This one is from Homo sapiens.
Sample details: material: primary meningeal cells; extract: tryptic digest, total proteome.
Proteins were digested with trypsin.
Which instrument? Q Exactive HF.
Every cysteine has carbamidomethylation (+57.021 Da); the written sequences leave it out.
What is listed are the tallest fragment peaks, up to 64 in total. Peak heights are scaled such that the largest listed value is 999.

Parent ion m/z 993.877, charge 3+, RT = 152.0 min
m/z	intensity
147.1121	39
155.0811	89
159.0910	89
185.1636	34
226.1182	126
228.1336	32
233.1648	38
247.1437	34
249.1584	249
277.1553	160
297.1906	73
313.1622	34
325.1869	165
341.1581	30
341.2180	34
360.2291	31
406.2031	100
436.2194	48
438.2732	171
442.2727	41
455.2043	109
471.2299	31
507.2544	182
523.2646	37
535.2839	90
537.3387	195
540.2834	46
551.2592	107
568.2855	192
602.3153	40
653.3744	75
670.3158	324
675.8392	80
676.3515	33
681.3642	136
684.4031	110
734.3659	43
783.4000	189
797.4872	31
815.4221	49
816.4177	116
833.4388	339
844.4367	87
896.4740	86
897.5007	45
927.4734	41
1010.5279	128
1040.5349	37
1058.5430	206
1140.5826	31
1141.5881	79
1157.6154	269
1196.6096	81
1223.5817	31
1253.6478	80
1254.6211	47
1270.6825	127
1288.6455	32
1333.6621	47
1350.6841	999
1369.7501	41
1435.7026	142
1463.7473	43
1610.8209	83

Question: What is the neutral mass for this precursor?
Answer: 2978.609 Da, found by subtracting 1.00728 from the m/z and multiplying the difference by 3.

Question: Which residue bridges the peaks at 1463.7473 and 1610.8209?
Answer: Gap of 147.0736 observed, consistent with residue mass 147.0684 for phenylalanine (F).

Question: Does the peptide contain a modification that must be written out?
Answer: No modifications to list.

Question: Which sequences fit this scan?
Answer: YIETLNVPGAVLVFLPGWNLIYTMQK (confident)

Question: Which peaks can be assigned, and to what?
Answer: y1 147.1121, internal PG 155.0811, immonium W 159.0910, internal PGA 226.1182, internal LN 228.1336, internal VF 247.1437, a2 249.1584, b2 277.1553, internal VPGA 325.1869, internal PGW 341.1581, internal NLI 341.2180, b3 406.2031, internal GWNL 471.2299, b4 507.2544, internal PGAVLV 537.3387, internal PGWNL 568.2855, b5-H2O 602.3153, y5 670.3158, y11²⁺ 675.8392, internal PGWNLI 681.3642, b6 734.3659, y6 783.4000, b7-H2O 815.4221, b7-NH3 816.4177, b7 833.4388, y7 896.4740, y8 1010.5279, b10-H2O 1040.5349, b10 1058.5430, b11-NH3 1140.5826, b11 1157.6154, y9 1196.6096, y10 1253.6478, b12 1270.6825, y11-NH3 1333.6621, y11 1350.6841, b13 1369.7501, y12 1463.7473, y13 1610.8209

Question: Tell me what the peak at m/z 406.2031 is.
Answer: It is b3 at m/z 406.2031: the first 3 residues (YIE), charge 1+.